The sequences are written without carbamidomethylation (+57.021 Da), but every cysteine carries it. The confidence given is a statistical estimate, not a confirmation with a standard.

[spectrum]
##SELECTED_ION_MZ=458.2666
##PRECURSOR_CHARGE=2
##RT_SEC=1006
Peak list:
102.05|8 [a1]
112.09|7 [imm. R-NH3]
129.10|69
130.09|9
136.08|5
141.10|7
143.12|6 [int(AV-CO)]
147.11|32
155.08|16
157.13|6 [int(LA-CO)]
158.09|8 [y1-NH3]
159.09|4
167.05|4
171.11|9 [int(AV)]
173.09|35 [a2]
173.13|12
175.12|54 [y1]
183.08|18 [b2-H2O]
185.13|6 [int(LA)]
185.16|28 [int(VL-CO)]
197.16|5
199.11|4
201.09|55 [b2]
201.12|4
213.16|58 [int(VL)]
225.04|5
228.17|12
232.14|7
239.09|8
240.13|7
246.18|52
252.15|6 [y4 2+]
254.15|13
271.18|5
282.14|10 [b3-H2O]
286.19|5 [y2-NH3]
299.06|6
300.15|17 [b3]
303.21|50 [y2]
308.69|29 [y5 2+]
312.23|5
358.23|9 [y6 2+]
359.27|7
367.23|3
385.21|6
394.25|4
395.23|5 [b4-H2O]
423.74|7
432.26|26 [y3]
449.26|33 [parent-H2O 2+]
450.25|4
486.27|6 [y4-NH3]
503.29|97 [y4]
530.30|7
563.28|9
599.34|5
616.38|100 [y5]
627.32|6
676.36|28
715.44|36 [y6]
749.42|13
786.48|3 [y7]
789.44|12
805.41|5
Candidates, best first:
#1 EAVLAEKR, near certain, 99%
PTMs: none
Monoisotopic mass: 914.5185 Da
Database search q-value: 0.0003
Protein's organism: Homo sapiens
Measured neutral mass: 914.519 Da
Order not shown by the fragments: none

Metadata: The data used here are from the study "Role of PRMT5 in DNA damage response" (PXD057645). Species of origin: Homo sapiens. The protein sample was treated with trypsin for digestion. Measured on Orbitrap Exploris 240 (HCD).